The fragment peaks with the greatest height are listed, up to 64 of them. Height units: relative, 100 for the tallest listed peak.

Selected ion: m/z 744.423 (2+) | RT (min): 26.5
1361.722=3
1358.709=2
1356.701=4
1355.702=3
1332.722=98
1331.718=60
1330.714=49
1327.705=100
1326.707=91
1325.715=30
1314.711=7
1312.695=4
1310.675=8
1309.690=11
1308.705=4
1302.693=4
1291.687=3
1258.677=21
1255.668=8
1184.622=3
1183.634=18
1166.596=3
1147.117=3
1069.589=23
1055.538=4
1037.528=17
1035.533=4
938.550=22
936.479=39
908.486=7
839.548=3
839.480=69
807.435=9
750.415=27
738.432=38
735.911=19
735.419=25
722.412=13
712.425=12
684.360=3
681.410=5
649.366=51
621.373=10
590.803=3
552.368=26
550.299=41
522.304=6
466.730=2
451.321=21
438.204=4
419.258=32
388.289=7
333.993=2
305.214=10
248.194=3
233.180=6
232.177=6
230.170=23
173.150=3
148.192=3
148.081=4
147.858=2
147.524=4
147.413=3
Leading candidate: [TMTpro]-NMVTGETK[TMTpro]
Estimated probability: 99%
Not ruled out: n/a
Modifications: a TMTpro tag on the N-terminus and a TMTpro tag on K8
Calculated monoisotopic mass: 1486.8311 Da
Intensity explained: 43%
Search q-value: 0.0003
Specificity: one end was not made by the enzyme
Residues whose order the peaks leave open: none
Fragment ions: 305.214: intact tag, 419.258: b1, 451.321: y1, 522.304: a2, 550.299: b2, 552.368: y2, 621.373: a3, 649.366: b3, 681.410: y3, 735.419: parent-H2O^2+, 735.911: parent-NH3^2+, 738.432: y4, 750.415: b4, 807.435: b5, 839.480: y5, 908.486: a6, 936.479: b6, 938.550: y6, 1037.528: b7, 1069.589: y7

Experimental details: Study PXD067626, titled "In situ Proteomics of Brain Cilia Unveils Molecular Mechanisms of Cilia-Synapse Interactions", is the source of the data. The sample was obtained from Mus musculus. The sample: extract: streptavidin-enriched biotinylated proteins; fraction: fraction 6. Enzyme used for proteolysis: trypsin. MS2 fragmentation method: HCD.